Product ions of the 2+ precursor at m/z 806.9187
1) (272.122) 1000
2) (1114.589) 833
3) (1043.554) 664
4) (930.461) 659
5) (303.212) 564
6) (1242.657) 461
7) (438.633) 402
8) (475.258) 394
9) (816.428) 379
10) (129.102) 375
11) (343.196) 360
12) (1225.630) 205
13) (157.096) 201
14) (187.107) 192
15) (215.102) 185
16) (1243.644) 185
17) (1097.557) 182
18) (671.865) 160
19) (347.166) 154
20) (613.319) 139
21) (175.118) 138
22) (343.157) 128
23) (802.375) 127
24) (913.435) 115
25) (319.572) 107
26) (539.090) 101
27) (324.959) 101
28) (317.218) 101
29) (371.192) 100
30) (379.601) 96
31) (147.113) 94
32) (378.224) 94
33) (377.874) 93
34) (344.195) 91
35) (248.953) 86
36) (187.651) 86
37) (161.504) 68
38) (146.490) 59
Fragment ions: a2 at 129.102, y1 at 147.113, b2 at 157.096, int. VD-CO at 187.107, int. VD at 215.102, b3 at 272.122, y2 at 303.212, int. DVQ at 343.157, a4 at 343.196, b4 at 371.192, y4 at 475.258, y11-NH3++ at 613.319, y7 at 816.428, y8-NH3 at 913.435, y8 at 930.461, y9 at 1043.554, y10-NH3 at 1097.557, y10 at 1114.589, y11-NH3 at 1225.630, y11 at 1242.657
Interpretation: GVDVQALNNQVGDRK (confidence 0.99)
Modifications: none
Molecular formula: C66H113N23O24
Theoretical neutral mass: 1611.8329 Da
Mass error: -6.2 ppm
Backbone bonds with an ion: 10 of 14
Species: Homo sapiens
Observed mass: 1611.823 Da
Order not fixed by the main ion series: G1-V2, N9-V11, G12-D13

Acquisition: Source species: Homo sapiens. Fragment ions were generated by HCD.